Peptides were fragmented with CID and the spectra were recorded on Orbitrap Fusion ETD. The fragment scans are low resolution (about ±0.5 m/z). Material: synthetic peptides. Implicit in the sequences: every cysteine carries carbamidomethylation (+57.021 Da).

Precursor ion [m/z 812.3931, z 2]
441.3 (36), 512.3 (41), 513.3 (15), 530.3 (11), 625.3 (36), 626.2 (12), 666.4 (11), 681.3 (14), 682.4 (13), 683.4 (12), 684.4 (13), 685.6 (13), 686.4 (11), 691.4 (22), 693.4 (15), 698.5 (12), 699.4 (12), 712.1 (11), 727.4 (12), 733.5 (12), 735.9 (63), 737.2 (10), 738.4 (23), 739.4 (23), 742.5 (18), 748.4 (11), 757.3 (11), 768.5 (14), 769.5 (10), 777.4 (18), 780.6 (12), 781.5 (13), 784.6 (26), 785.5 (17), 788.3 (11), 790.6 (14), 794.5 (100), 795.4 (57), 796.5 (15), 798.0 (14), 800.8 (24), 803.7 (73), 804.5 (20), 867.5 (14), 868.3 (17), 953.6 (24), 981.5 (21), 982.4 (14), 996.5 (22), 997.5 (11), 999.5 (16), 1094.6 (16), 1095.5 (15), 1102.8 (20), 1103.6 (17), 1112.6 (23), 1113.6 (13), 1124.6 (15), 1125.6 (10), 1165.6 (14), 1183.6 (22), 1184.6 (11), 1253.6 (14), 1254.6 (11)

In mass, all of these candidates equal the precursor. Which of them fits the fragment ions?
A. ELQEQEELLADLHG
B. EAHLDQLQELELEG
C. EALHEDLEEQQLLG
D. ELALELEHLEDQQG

Option A. Matches (b and y ions) = 13 for A, 1 for B, 1 for C and 2 for D.

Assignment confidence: good
Annotated peaks: prec-H2O++ = 803.7 | y5 = 512.3 | y6 = 625.3 | y4 = 441.3 | y7 = 738.4 | b9 = 1112.6 | y12++ = 691.4 | b10 = 1183.6 | y9 = 996.5 | b8-H2O = 981.5 | b7-H2O = 868.3 | b9-H2O = 1094.6 | b8 = 999.5 | y10 = 1124.6 | y5 M+1 = 513.3 | y11 = 1253.6 | b8-H2O M+1 = 982.4 | b10-H2O = 1165.6 | y8 = 867.5 | b9 M+1 = 1113.6 | y6 M+1 = 626.2 | b6 = 757.3 | y9 M+1 = 997.5 | y11 M+1 = 1254.6 | b10 M+1 = 1184.6 | y10 M+1 = 1125.6